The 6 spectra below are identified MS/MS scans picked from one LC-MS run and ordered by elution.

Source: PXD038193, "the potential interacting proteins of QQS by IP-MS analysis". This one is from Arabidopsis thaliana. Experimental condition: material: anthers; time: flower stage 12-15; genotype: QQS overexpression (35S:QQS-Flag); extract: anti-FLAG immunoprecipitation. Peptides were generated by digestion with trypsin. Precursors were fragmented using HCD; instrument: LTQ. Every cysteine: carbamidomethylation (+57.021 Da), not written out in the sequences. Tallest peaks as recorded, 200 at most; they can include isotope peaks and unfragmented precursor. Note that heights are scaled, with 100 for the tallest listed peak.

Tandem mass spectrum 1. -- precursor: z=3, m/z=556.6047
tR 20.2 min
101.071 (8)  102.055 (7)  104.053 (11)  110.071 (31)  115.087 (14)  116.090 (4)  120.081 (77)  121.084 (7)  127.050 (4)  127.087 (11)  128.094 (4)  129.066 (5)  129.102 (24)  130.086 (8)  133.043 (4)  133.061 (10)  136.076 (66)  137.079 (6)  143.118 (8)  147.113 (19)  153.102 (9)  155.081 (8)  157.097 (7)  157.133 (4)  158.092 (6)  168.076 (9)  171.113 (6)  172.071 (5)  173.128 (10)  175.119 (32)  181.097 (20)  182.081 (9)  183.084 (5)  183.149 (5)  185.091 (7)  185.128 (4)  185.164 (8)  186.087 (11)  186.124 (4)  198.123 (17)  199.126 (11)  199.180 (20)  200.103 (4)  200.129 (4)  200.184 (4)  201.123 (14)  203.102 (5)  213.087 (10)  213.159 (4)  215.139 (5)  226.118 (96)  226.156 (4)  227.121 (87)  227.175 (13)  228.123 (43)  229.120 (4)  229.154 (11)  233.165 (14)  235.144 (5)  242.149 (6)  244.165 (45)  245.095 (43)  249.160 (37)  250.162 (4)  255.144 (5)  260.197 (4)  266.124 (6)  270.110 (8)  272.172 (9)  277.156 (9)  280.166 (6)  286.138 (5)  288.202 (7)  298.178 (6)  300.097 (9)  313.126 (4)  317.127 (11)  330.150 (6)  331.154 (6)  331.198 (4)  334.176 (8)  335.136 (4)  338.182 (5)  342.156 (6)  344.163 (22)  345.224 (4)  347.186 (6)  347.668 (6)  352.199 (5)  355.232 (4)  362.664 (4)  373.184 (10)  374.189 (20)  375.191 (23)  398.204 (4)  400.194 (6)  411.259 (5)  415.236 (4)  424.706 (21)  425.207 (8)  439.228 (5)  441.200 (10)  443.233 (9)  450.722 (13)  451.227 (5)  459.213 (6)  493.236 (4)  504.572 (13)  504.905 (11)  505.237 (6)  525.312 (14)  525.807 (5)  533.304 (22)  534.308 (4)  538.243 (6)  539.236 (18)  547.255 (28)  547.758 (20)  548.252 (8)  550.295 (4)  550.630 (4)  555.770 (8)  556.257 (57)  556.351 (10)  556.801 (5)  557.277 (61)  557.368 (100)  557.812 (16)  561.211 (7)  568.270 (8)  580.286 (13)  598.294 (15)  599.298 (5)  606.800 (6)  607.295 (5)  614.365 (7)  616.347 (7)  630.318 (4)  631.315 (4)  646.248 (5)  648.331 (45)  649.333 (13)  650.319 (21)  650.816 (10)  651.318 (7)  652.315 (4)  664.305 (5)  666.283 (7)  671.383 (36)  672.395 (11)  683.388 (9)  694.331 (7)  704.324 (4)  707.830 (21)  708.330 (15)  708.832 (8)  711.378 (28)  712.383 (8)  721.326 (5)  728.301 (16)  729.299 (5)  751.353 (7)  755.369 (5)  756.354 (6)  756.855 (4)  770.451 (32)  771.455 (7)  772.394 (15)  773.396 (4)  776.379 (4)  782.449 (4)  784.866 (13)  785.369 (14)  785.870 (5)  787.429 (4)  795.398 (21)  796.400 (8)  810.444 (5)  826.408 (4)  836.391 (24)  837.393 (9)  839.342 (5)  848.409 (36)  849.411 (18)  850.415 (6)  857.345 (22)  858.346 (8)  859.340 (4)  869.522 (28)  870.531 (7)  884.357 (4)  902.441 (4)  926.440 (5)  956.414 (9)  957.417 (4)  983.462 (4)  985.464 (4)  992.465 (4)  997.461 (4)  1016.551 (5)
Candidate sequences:
1. VGPDSVGAHPGPVCYR, probability 99%
Precursor mass error: +2.2 ppm
Labelled peaks: 110.071 [H immonium] | 129.102 [a(2)] | 133.043 [C(cam) immonium] | 136.076 [Y immonium] | 137.079 [Y immonium isotope] | 157.097 [b(2)] | 158.092 [y(1)-NH3] | 175.119 [y(1)] | 226.156 [a(3)] | 266.124 [int GAH] | 270.110 [int GPD] | 338.182 [y(2)] | 347.668 [y(5)(2+)] | 424.706 [y(7)(2+)] | 425.207 [y(7)(2+) isotope] | 493.236 [y(8)(2+)] | 504.572 [y(14)(3+)] | 504.905 [y(14)(3+) isotope] | 505.237 [y(14)(3+) 2nd isotope] | 598.294 [y(11)-NH3(2+)] | 606.800 [y(11)(2+)] | 650.319 [y(12)(2+)] | 650.816 [y(12)(2+) isotope] | 651.318 [y(12)(2+) 2nd isotope] | 694.331 [y(5)] | 707.830 [y(13)(2+)] | 708.330 [y(13)(2+) isotope] | 708.832 [y(13)(2+) 2nd isotope] | 751.353 [y(6)] | 756.354 [y(14)(2+)] | 756.855 [y(14)(2+) isotope] | 784.866 [y(15)(2+)] | 785.369 [y(15)(2+) isotope] | 785.870 [y(15)(2+) 2nd isotope] | 848.409 [y(7)] | 849.411 [y(7) isotope] | 850.415 [y(7) 2nd isotope] | 985.464 [y(8)]

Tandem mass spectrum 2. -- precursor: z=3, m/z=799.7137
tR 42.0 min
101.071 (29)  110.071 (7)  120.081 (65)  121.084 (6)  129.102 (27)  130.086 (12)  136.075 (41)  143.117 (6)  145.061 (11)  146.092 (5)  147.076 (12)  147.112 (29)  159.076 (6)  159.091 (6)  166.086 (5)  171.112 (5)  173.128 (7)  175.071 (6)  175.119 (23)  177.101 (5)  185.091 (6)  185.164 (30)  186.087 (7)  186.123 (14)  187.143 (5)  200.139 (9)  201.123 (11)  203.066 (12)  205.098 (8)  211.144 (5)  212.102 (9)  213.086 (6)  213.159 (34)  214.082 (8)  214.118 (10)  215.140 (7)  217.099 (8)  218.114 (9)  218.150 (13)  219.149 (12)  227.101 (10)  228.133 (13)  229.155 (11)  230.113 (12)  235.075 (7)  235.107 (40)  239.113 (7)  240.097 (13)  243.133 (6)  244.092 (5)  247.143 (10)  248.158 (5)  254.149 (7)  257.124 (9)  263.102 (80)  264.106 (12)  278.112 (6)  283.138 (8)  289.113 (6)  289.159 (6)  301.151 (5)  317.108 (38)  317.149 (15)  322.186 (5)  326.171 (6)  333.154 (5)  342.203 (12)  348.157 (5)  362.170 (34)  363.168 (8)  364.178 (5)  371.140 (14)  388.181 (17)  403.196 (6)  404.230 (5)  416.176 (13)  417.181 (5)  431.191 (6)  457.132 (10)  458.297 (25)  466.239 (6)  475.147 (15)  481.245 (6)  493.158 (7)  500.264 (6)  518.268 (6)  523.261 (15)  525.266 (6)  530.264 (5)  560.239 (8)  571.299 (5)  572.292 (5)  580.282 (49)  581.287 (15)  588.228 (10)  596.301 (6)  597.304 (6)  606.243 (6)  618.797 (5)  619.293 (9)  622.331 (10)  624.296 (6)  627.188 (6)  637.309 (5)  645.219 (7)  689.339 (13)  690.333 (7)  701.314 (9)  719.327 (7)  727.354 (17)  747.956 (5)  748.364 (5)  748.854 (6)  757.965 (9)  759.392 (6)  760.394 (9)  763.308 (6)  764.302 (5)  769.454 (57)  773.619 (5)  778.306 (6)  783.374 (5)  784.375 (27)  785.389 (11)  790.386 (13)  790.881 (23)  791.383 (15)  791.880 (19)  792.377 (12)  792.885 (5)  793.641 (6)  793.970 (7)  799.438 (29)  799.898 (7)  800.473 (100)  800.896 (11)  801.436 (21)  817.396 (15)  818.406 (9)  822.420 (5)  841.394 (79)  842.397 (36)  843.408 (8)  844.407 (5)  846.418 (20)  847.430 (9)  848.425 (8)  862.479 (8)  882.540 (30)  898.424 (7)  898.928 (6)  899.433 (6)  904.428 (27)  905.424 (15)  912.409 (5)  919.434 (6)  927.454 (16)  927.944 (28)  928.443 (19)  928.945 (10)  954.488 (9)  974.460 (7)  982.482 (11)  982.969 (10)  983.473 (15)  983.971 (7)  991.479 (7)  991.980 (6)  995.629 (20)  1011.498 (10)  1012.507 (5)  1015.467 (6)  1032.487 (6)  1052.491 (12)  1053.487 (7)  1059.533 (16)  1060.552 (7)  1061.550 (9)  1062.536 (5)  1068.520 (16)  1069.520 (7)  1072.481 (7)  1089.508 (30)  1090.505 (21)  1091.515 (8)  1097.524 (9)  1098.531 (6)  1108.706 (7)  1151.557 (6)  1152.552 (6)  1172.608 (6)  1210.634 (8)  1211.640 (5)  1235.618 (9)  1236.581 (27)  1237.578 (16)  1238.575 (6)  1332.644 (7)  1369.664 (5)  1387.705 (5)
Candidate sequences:
1. SDNVQGTLSYCINVSHSFVNR, probability 90%
Precursor mass error: +0.6 ppm
Labelled peaks: 101.071 [Q immonium] | 110.071 [H immonium] | 120.081 [F immonium] | 121.084 [F immonium isotope] | 136.075 [Y immonium] | 175.071 [a(2)] | 175.119 [y(1)] | 203.066 [b(2)] | 289.113 [a(3)] | 289.159 [y(2)] | 317.108 [b(3)] | 388.181 [a(4)] | 416.176 [b(4)] | 417.181 [b(4) isotope] | 518.268 [y(4)-NH3] | 530.264 [y(9)(2+)] | 622.331 [y(5)] | 748.364 [y(12)(2+)] | 759.392 [y(6)] | 846.418 [y(7)] | 927.454 [y(16)(2+)] | 982.482 [y(17)-H2O(2+)] | 982.969 [y(17)-NH3(2+)] | 983.473 [y(17)-NH3(2+) isotope] | 983.971 [y(17)-NH3(2+) 2nd isotope] | 991.479 [y(17)(2+)] | 991.980 [y(17)(2+) isotope] | 1059.533 [y(9)] | 1172.608 [y(10)] | 1332.644 [y(11)]

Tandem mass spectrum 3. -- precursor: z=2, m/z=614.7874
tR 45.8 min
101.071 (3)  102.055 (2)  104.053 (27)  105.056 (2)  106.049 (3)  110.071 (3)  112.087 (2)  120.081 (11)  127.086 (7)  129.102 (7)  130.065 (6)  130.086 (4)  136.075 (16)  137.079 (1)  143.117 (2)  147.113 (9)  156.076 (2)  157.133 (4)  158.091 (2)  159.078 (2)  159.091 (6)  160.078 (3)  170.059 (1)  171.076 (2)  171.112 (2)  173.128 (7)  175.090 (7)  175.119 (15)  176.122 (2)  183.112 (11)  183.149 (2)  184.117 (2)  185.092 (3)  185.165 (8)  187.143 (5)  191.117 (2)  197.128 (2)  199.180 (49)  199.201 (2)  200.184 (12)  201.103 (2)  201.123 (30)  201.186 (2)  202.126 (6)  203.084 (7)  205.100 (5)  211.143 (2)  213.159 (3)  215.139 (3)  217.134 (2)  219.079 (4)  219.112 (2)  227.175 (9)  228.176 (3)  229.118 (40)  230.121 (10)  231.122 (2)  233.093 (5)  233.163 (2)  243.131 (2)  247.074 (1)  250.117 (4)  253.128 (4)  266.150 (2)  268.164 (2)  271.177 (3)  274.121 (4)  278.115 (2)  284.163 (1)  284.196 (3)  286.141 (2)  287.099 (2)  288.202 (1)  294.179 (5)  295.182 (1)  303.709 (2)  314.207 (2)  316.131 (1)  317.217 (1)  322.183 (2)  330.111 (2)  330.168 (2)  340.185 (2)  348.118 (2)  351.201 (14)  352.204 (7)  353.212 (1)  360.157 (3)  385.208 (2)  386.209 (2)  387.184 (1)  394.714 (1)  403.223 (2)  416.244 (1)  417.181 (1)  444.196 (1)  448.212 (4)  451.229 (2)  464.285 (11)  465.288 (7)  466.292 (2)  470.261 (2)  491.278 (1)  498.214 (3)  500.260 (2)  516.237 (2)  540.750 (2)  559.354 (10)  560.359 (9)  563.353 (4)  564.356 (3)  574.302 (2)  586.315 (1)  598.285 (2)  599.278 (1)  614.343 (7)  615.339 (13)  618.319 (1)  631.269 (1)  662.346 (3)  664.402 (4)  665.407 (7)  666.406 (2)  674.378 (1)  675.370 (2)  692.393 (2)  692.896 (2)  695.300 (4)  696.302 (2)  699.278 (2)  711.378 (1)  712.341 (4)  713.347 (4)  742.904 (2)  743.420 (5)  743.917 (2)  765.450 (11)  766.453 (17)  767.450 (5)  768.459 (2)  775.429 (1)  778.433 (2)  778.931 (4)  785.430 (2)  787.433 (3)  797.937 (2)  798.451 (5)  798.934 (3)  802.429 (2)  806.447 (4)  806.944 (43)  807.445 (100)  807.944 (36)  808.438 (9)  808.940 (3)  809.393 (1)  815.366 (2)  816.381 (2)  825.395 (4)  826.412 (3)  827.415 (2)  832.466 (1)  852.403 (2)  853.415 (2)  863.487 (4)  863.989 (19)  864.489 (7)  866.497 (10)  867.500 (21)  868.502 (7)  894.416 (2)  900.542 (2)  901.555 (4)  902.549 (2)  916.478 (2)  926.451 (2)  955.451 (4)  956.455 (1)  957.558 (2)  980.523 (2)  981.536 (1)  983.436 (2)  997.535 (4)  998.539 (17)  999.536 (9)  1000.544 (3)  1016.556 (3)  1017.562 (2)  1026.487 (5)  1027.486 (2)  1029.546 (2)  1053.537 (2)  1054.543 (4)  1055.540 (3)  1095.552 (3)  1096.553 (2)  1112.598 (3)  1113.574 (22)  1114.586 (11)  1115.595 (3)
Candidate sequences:
1. AMAFLEDEFR, probability 90%
Precursor mass error: +0.7 ppm
Labelled peaks: 102.055 [E immonium] | 104.053 [M immonium] | 105.056 [M immonium isotope] | 112.087 [R-NH3 immonium] | 120.081 [F immonium] | 158.091 [y(1)-NH3] | 175.090 [a(2)] | 175.119 [y(1)] | 176.122 [y(1) isotope] | 203.084 [b(2)] | 274.121 [b(3)] | 322.183 [y(2)] | 451.229 [y(3)] | 695.300 [y(5)] | 696.302 [y(5) isotope] | 955.451 [y(7)] | 956.455 [y(7) isotope] | 1026.487 [y(8)] | 1027.486 [y(8) isotope]
Probable co-eluting peptide: IDMTTTVLGFK/2 at m/z 613.33, with 147.113 [y(1)] | 229.118 [b(2)] | 294.179 [y(2)] | 351.201 [y(3)] | 360.157 [b(3)] | 464.285 [y(4)] | 563.353 [y(5)] | 664.402 [y(6)] | 765.450 [y(7)] | 866.497 [y(8)] | 997.535 [y(9)]

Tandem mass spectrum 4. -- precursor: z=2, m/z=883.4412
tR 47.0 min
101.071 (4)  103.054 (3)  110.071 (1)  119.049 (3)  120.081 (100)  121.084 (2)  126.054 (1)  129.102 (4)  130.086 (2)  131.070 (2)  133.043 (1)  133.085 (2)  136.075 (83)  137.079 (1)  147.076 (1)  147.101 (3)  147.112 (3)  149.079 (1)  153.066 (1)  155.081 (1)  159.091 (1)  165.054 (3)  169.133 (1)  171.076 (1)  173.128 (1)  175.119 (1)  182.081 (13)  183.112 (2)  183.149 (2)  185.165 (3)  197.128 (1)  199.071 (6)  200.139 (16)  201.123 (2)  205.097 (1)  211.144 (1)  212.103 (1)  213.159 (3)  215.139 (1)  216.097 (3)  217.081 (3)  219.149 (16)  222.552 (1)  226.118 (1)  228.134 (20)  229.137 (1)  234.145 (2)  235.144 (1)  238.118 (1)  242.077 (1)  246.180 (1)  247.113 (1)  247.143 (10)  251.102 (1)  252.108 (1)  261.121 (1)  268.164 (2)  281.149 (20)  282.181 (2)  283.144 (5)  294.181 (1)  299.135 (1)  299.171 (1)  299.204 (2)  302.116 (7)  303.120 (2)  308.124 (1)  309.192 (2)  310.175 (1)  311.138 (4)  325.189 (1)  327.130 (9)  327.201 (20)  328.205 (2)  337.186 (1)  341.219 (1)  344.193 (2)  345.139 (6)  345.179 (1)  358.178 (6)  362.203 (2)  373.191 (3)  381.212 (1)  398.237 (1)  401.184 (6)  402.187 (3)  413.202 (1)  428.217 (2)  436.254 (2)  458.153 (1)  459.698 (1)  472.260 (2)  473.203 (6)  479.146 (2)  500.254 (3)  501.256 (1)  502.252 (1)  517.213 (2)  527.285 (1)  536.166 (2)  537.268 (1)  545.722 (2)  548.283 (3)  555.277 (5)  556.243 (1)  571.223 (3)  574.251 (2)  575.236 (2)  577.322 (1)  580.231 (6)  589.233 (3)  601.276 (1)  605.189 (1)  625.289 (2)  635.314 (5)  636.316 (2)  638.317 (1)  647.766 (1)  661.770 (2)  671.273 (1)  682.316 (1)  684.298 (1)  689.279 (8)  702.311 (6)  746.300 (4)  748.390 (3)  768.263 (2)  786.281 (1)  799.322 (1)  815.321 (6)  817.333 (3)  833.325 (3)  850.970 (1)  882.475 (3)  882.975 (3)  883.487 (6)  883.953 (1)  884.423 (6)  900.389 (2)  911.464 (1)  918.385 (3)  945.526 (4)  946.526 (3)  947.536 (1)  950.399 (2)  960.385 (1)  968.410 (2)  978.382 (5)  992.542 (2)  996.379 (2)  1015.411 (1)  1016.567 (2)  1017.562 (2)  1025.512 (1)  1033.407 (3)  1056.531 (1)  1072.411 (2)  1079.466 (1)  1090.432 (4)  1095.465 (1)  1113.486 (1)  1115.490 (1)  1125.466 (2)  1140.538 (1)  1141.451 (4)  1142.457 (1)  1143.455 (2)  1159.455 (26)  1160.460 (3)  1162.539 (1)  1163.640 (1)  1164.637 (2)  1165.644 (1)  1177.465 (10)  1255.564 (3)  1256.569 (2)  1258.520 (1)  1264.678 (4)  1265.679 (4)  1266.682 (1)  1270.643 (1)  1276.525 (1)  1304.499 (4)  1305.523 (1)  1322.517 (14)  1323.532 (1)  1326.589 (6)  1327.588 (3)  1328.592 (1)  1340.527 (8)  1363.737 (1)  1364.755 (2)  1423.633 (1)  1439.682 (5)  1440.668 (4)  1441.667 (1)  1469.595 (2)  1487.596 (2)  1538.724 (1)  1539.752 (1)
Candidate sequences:
1. NLVIADDNYLSWQSK, probability 99%
Precursor mass error: -0.2 ppm
Labelled peaks: 101.071 [Q immonium] | 129.102 [y(1)-H2O] | 130.086 [y(1)-NH3] | 136.075 [Y immonium] | 137.079 [Y immonium isotope] | 147.112 [y(1)] | 159.091 [W immonium] | 200.139 [a(2)] | 228.134 [b(2)] | 229.137 [b(2) isotope] | 234.145 [y(2)] | 299.204 [a(3)] | 309.192 [b(3)-H2O] | 310.175 [b(3)-NH3] | 327.201 [b(3)] | 328.205 [b(3) isotope] | 344.193 [y(3)-H2O] | 345.179 [y(3)-NH3] | 362.203 [y(3)] | 548.283 [y(4)] | 635.314 [y(5)] | 636.316 [y(5) isotope] | 748.390 [y(6)] | 911.464 [y(7)] | 1025.512 [y(8)] | 1140.538 [y(9)] | 1255.564 [y(10)] | 1256.569 [y(10) isotope] | 1326.589 [y(11)] | 1327.588 [y(11) isotope] | 1328.592 [y(11) 2nd isotope] | 1439.682 [y(12)] | 1538.724 [y(13)]

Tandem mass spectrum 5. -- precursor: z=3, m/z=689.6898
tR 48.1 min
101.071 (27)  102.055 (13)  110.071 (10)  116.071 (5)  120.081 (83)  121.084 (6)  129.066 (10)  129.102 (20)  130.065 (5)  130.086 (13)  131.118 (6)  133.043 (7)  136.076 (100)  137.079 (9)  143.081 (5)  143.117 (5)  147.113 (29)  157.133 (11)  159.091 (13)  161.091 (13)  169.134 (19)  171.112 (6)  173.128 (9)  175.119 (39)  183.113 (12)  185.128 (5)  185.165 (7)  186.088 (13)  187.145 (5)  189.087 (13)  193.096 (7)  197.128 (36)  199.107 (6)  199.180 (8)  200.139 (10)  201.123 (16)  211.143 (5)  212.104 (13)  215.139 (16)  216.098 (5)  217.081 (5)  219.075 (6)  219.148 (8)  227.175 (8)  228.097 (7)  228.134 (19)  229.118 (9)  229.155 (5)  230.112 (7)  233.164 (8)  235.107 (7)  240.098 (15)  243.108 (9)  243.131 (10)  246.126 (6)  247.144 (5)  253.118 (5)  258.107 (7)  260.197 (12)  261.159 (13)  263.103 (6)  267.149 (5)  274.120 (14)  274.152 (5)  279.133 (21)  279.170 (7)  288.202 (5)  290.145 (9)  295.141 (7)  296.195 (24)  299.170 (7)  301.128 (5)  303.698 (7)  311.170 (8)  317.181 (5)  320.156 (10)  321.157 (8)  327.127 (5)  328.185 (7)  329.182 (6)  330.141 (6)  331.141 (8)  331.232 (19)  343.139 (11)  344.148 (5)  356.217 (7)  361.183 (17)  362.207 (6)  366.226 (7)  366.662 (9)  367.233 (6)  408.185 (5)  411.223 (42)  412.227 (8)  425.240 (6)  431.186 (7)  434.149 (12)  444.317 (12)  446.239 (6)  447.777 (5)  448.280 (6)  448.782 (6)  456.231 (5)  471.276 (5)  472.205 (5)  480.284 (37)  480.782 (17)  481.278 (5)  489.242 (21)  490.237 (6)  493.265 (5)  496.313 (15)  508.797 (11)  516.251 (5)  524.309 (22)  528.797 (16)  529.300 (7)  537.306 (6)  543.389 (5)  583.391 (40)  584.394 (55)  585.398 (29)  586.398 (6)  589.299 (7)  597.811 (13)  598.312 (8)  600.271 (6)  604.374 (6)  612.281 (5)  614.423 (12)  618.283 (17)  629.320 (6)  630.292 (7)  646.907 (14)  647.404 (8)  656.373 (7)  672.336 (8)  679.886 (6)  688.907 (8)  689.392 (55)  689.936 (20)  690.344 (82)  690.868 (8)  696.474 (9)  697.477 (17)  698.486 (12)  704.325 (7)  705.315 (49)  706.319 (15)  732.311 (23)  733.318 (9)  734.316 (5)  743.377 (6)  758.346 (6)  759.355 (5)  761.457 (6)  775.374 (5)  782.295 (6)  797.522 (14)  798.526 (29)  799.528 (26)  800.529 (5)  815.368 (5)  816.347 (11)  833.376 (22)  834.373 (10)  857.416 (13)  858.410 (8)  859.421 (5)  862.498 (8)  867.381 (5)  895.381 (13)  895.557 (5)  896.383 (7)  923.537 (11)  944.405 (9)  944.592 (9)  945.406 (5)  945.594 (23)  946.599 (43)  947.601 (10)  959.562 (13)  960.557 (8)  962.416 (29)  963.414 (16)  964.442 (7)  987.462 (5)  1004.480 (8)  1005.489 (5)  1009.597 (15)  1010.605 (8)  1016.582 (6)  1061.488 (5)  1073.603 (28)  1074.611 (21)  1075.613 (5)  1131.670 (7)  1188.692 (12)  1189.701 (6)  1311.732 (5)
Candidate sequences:
1. ICCIGAGYVGGPTM(ox)AVIALK, probability 99%
Precursor mass error: +5.5 ppm
Labelled peaks: 129.102 [y(1)-H2O] | 130.086 [y(1)-NH3] | 133.043 [C(cam) immonium] | 136.076 [Y immonium] | 137.079 [Y immonium isotope] | 147.113 [y(1)] | 186.088 [int GAG] | 212.104 [int GGP] | 246.126 [a(2)] | 260.197 [y(2)] | 274.120 [b(2)] | 299.170 [int IGAG] | 311.170 [int VGGP] | 331.141 [int CIG] | 331.232 [y(3)] | 434.149 [b(3)] | 444.317 [y(4)] | 471.276 [y(9)-H2O(2+)] | 480.284 [y(9)(2+)] | 480.782 [y(9)(2+) isotope] | 508.797 [y(10)(2+)] | 516.251 [int PTM(ox)AV] | 528.797 [y(11)-NH3(2+)] | 529.300 [y(11)-NH3(2+) isotope] | 537.306 [y(11)(2+)] | 543.389 [y(5)] | 614.423 [y(6)] | 704.325 [a(7)] | 732.311 [b(7)] | 733.318 [b(7) isotope] | 734.316 [b(7) 2nd isotope] | 761.457 [y(7)] | 862.498 [y(8)] | 867.381 [a(8)] | 895.381 [b(8)] | 895.557 [y(9)-CH4SO] | 896.383 [b(8) isotope] | 959.562 [y(9)] | 1009.597 [y(11)-CH4SO] | 1010.605 [y(11)-CH4SO isotope] | 1016.582 [y(10)] | 1073.603 [y(11)] | 1074.611 [y(11) isotope] | 1075.613 [y(11) 2nd isotope]
Probable co-eluting peptide: VTQWNLDFVEQSEQADR/3 at m/z 688.99, with 175.119 [y(1)] | 201.123 [b(2)] | 290.145 [y(2)] | 329.182 [b(3)] | 361.183 [y(3)] | 489.242 [y(4)] | 618.283 [y(5)] | 705.315 [y(6)] | 833.376 [y(7)] | 857.416 [b(7)] | 962.416 [y(8)] | 1004.480 [b(8)] | 1061.488 [y(9)]

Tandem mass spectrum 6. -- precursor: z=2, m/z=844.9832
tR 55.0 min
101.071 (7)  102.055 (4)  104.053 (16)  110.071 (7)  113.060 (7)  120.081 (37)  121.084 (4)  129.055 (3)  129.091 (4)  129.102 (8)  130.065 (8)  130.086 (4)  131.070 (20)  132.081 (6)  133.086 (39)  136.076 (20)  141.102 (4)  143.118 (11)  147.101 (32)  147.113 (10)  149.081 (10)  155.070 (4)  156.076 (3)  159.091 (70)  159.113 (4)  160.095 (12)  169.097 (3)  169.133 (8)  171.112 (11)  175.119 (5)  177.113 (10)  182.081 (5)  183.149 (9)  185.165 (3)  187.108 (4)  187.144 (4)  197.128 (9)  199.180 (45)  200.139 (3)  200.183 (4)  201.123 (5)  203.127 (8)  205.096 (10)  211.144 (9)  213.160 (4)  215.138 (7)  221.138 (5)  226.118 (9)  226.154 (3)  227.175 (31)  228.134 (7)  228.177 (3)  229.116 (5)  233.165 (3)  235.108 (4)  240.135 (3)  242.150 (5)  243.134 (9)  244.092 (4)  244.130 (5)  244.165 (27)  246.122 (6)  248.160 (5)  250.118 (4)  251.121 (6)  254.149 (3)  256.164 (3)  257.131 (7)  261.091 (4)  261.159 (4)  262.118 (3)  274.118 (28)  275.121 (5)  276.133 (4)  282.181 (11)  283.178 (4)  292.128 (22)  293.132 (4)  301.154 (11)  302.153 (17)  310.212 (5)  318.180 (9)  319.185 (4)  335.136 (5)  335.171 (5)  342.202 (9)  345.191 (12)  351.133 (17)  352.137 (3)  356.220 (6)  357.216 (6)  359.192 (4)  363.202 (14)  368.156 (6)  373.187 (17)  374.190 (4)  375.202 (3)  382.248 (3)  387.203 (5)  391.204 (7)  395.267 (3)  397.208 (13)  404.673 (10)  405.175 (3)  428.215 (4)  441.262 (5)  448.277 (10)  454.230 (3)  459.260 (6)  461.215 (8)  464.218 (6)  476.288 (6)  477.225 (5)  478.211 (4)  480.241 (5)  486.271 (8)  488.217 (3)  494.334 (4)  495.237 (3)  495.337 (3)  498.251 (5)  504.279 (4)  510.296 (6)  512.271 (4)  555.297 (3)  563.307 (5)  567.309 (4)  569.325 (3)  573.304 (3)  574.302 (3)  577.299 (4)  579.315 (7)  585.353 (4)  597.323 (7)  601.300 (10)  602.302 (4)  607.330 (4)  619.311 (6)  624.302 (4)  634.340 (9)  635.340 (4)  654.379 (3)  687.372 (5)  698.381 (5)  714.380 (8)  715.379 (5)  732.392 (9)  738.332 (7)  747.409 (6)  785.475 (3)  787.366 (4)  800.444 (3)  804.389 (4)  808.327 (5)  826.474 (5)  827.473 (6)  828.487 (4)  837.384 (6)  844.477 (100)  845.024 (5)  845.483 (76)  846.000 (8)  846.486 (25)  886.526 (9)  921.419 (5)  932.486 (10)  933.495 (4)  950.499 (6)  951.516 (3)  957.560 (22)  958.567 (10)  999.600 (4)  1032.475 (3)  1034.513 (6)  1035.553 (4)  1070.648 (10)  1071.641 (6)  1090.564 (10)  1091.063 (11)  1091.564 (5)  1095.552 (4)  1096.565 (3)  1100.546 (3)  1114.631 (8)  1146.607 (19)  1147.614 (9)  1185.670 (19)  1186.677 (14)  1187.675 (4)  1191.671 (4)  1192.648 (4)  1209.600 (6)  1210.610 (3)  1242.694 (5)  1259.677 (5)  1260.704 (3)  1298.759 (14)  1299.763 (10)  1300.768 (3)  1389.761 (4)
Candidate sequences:
1. FGSVLDLIPIADTVTK, probability 90%
Precursor mass error: +7.2 ppm
Labelled peaks: 120.081 [F immonium] | 121.084 [F immonium isotope] | 129.102 [y(1)-H2O] | 130.086 [y(1)-NH3] | 147.113 [y(1)] | 205.096 [b(2)] | 226.118 [int GSV-H2O] | 244.130 [int GSV] | 248.160 [y(2)] | 274.118 [b(3)-H2O] | 275.121 [b(3)-H2O isotope] | 282.181 [int PIA] | 292.128 [b(3)] | 293.132 [b(3) isotope] | 342.202 [int LDL] | 357.216 [int GSVL] | 363.202 [a(4)] | 373.187 [b(4)-H2O] | 374.190 [b(4)-H2O isotope] | 391.204 [b(4)] | 395.267 [int IPIA] | 397.208 [int PIAD] | 448.277 [y(4)] | 476.288 [a(5)] | 486.271 [b(5)-H2O] | 504.279 [b(5)] | 563.307 [y(5)] | 597.323 [int PIADTV] | 601.300 [b(6)-H2O] | 602.302 [b(6)-H2O isotope] | 619.311 [b(6)] | 634.340 [y(6)] | 635.340 [y(6) isotope] | 714.380 [b(7)-H2O] | 715.379 [b(7)-H2O isotope] | 732.392 [b(7)] | 826.474 [y(8)-H2O] | 827.473 [b(8)-H2O] | 957.560 [y(9)] | 958.567 [y(9) isotope] | 1070.648 [y(10)] | 1185.670 [y(11)] | 1186.677 [y(11) isotope] | 1187.675 [y(11) 2nd isotope] | 1298.759 [y(12)] | 1299.763 [y(12) isotope] | 1300.768 [y(12) 2nd isotope]
Probable co-eluting peptide: GIMFQDITTVLLDPK/2 at m/z 845.96, with 171.112 [b(2)] | 244.165 [y(2)] | 302.153 [b(3)] | 359.192 [y(3)] | 785.475 [y(7)] | 886.526 [y(8)] | 1114.631 [y(10)] | 1242.694 [y(11)] | 1389.761 [y(12)]